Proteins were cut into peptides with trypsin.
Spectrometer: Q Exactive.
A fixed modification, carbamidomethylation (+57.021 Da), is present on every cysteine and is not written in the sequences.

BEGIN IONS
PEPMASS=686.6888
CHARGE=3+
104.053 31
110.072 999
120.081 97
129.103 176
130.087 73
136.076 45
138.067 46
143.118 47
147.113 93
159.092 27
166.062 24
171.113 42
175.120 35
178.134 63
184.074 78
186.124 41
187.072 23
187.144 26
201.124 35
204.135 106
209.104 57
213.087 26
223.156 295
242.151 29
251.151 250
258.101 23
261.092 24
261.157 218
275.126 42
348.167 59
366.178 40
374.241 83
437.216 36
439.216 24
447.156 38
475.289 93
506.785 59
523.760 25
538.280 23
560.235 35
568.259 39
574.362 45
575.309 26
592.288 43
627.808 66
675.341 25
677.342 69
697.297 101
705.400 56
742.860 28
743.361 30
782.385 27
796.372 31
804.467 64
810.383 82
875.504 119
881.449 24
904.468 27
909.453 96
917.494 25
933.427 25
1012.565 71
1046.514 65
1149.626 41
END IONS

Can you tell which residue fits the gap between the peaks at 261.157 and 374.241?
The spacing comes out at 113.084. That corresponds to leucine or isoleucine (L/I), residue mass 113.084.

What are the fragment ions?
104.05 imm(M)
110.07 imm(H)
129.10 y_1-H2O
130.09 y_1-NH3
143.12 AV-CO internal
147.11 y_1
171.11 AV internal
186.12 y_2-H2O
187.07 DA internal
201.12 VT internal
204.14 y_2
209.10 HA internal
223.16 a_2
251.15 b_2
261.09 ME internal
261.16 y_3
275.13 HH internal
348.17 b_3-H2O
366.18 b_3
374.24 y_4
437.22 b_4
439.22 HAVM internal
447.16 DAME internal
475.29 y_5
506.79 y_10²⁺
523.76 b_9²⁺
568.26 b_5
574.36 y_6
592.29 b_10²⁺
627.81 b_11²⁺
677.34 b_12²⁺
697.30 b_6
705.40 y_7
742.86 b_13²⁺
743.36 b_13²⁺ isotope
782.39 a_7
804.47 y_8
810.38 b_7
875.50 y_9
904.47 y_17²⁺
909.45 b_8
1012.57 y_10
1046.51 b_9
1149.63 y_11

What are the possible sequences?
{"HLDAMELVHHAVMVTLGGK": "high"}